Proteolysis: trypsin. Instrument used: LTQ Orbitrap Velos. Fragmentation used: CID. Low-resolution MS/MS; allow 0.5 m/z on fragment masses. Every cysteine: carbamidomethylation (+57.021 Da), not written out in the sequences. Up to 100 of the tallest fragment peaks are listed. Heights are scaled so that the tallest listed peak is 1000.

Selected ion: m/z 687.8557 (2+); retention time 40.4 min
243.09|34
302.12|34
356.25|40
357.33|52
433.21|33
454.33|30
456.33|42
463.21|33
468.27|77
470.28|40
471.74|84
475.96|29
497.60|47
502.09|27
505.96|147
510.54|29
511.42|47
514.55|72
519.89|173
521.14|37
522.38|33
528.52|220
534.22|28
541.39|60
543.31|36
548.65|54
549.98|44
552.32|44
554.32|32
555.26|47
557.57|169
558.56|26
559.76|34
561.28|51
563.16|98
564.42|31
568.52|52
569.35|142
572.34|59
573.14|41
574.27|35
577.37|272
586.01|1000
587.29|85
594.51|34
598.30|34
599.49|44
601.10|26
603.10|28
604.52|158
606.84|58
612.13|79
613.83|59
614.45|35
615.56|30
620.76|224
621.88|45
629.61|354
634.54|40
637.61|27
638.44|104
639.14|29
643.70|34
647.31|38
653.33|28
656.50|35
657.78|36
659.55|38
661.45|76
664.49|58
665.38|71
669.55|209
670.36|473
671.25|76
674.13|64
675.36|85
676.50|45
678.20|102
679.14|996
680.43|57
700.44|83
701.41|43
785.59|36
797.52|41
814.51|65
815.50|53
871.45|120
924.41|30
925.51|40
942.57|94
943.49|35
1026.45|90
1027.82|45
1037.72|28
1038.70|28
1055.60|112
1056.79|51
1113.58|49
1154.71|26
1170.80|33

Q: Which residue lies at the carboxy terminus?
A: V, valine.

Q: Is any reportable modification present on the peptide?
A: No, nothing to report.

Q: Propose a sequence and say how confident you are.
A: GYKHTLNQIDSV - confident, 99%

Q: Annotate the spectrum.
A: 586.01: b10++; 679.14: prec-H2O++; 629.61: b11++; 528.52: b9++; 569.35: b5-H2O; 871.45: y8-H2O; 1055.60: b9; 942.57: b8; 1026.45: y9; 587.29: b5; 675.36: y6; 471.74: b8++; 700.44: b6; 468.27: b4-H2O; 814.51: b7; 1056.79: b9 isotope; 561.28: y5; 676.50: y6 isotope; 701.41: b6 isotope; 797.52: b7-NH3; 925.51: b8-NH3; 543.31: y5-H2O; 943.49: b8 isotope; 302.12: y3-H2O; 433.21: y4; 924.41: b8-H2O; 1154.71: y10